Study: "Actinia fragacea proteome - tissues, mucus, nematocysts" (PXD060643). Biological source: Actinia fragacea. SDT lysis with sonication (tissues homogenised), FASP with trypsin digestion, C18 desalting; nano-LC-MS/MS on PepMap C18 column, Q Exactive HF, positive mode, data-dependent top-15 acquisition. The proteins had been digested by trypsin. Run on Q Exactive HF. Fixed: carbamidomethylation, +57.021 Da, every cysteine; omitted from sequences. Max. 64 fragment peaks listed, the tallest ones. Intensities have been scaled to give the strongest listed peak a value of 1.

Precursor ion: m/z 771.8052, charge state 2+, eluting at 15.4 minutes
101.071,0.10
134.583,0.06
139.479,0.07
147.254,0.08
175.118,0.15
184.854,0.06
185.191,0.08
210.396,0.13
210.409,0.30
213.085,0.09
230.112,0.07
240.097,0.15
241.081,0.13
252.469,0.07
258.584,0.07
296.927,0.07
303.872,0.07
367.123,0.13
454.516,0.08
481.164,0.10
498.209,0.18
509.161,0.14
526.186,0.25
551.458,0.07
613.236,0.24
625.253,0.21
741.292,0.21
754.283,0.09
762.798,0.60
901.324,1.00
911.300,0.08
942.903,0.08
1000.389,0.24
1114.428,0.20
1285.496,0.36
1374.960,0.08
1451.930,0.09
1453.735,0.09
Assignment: QEGNNVCQDCYR
Match probability: 0.99
Mods: only the fixed ones
Formula: C59H91N21O24S2
Precursor mass error: -1.9 ppm
Intensity explained: 65%
Bond coverage: 8 of 11
Observed mass: 1541.596 Da
Order taken from the database: Q1-E2, G3-N4, C10-Y11
Ions assigned:
mz,ion
101.071,a1
175.118,y1
230.112,a2
240.097,b2-H2O
241.081,b2-NH3
498.209,y3
526.186,b5-NH3
613.236,y4
625.253,b6-NH3
741.292,y5
762.798,parent-H2O^2
901.324,y6
1000.389,y7
1114.428,y8
1285.496,y10